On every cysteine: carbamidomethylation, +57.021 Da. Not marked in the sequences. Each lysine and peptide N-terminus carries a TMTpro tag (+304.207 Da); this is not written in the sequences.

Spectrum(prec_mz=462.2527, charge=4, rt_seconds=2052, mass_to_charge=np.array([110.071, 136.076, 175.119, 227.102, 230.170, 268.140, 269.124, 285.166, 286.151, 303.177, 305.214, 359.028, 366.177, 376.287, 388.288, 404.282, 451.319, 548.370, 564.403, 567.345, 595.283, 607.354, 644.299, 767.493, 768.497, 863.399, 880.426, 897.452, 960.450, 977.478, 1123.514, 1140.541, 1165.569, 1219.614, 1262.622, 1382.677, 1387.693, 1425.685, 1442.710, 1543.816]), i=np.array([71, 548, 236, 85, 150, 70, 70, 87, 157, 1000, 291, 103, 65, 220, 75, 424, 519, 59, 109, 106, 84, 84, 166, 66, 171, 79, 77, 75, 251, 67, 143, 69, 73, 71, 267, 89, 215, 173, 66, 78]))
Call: VYPERPRPEDQR
ID confidence: 99%
Modified residues: only the fixed ones
Formula: C74[13C]7H129N23[15N]2O24
Calculated monoisotopic mass: 1844.9818 Da
Bonds covered: 6 of 11
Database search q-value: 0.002
Taxon: Mus musculus
Observed mass: 1844.982 Da
Peak identities:
immonium Y	136.08
y1	175.12
int. PE	227.10
y2-H2O	285.17
y2-NH3	286.15
y2	303.18
tag ion	305.21
a1	376.29
b1	404.28
b2	567.35
int. PRPED	595.28
y5	644.30
y7-NH3	880.43
y7	897.45
y9-NH3	1165.57
y10-NH3	1262.62
y11-NH3	1425.69
y11	1442.71
b10	1543.82

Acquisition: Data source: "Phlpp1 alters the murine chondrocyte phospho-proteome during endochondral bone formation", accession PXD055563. The specimen is from Mus musculus. Digest: trypsin. The measurements were made on Orbitrap Fusion Lumos.